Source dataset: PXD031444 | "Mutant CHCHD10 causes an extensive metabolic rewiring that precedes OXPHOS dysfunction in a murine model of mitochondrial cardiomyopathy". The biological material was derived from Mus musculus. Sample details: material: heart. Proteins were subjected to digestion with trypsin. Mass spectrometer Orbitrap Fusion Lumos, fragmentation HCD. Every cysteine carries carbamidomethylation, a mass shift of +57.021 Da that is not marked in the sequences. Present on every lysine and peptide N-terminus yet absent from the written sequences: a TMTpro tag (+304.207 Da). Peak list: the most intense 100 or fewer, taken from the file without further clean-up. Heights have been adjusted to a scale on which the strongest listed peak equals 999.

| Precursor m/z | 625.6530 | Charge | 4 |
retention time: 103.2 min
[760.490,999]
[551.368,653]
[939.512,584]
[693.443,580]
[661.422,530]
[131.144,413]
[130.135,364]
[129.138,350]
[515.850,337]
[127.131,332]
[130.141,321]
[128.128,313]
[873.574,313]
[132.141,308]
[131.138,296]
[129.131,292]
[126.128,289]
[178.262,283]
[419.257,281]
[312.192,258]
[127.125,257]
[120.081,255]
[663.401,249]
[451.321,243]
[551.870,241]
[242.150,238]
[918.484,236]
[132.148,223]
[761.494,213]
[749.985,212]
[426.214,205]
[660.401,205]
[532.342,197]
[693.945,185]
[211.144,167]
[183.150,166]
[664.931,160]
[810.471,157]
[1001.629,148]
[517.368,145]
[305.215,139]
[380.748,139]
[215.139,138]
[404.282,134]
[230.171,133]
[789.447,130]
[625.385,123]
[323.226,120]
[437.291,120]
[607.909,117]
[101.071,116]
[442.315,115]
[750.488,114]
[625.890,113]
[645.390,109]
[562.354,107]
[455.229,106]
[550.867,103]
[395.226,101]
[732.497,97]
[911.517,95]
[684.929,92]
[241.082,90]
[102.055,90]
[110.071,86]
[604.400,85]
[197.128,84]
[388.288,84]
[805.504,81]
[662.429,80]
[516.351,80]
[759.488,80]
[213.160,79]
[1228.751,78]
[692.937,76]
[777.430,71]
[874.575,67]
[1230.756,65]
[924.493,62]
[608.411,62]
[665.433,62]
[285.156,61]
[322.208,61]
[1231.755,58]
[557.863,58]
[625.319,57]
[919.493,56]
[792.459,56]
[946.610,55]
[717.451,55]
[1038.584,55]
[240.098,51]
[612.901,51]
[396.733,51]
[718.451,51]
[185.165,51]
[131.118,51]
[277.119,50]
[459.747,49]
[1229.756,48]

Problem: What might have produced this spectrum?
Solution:
  VISGVLQLGNIAFKK | 99%

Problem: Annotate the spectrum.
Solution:
760.490 → b5
551.368 → y4^2+
693.443 → y7^2+
661.422 → b4
131.144 → tag reporter
130.135 → tag reporter
129.138 → tag reporter
515.850 → y3^2+
127.131 → tag reporter
130.141 → tag reporter
128.128 → tag reporter
873.574 → b6
132.141 → tag reporter
131.138 → tag reporter
129.131 → tag reporter
126.128 → tag reporter
127.125 → tag reporter
120.081 → F immonium
451.321 → y1
551.870 → y4^2+ isotope
242.150 → int. LQ
132.148 → tag reporter
761.494 → b5 isotope
749.985 → y8^2+
693.945 → y7^2+ isotope
664.931 → y6^2+
1001.629 → b7
517.368 → b2
305.215 → whole tag
404.282 → b1
607.909 → y5^2+
101.071 → Q immonium
442.315 → y2^2+
750.488 → y8^2+ isotope
732.497 → a5
684.929 → y7-17^2+
604.400 → b3
805.504 → y9-17^2+
662.429 → b4 isotope
516.351 → y3^2+ isotope
213.160 → int. VL
874.575 → b6 isotope
608.411 → y5^2+ isotope
665.433 → y6^2+ isotope
285.156 → int. LGN
185.165 → int. VL-28